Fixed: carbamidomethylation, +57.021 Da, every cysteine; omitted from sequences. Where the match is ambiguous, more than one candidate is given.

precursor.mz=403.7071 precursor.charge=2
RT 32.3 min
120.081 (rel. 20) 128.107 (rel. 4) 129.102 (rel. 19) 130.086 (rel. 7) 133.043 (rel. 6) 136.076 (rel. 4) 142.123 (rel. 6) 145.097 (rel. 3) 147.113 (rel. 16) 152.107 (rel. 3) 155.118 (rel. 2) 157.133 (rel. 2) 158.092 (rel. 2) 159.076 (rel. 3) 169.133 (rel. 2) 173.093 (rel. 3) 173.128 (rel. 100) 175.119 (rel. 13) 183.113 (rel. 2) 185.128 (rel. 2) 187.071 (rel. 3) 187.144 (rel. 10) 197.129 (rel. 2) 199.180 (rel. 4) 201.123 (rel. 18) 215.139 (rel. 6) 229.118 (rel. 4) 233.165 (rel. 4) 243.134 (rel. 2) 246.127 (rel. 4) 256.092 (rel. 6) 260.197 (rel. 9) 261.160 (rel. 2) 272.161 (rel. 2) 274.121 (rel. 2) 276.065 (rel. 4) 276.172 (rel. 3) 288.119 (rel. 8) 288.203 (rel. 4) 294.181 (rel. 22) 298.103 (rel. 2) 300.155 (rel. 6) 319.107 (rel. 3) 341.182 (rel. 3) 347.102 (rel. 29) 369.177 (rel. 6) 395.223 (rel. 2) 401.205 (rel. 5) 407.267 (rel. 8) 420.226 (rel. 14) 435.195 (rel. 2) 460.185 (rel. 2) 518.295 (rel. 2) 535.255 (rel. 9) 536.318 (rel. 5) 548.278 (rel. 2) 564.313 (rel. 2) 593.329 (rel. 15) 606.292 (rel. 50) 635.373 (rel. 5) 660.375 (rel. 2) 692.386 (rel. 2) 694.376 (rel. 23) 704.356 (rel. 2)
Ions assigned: {"129.102": "y1-H2O", "130.086": "y1-NH3", "133.043": "immonium C(cam)", "147.113": "y1", "157.133": "internal-LA-CO", "159.076": "internal-AD-CO", "173.128": "a2", "183.113": "b2-H2O", "185.128": "internal-LA", "187.071": "internal-AD", "201.123": "b2", "246.127": "internal-CI-CO", "260.197": "y2", "272.161": "b3", "274.121": "internal-CI", "276.065": "internal-DC", "300.155": "internal-LAD", "347.102": "internal-ADC", "369.177": "b4-H2O", "420.226": "y3", "460.185": "internal-LADC", "535.255": "y4", "606.292": "y5"}
Top hit: SLADCIK, 0.98
Modifications: only the fixed ones
Monoisotopic mass: 805.4004 Da
Share of listed intensity explained: 59%
Bond coverage: 5 of 6
Precursor neutral mass: 805.400 Da

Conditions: Sample conditions: run type: standard. Which fragmentation method? HCD. Sample: chemically synthesised peptides.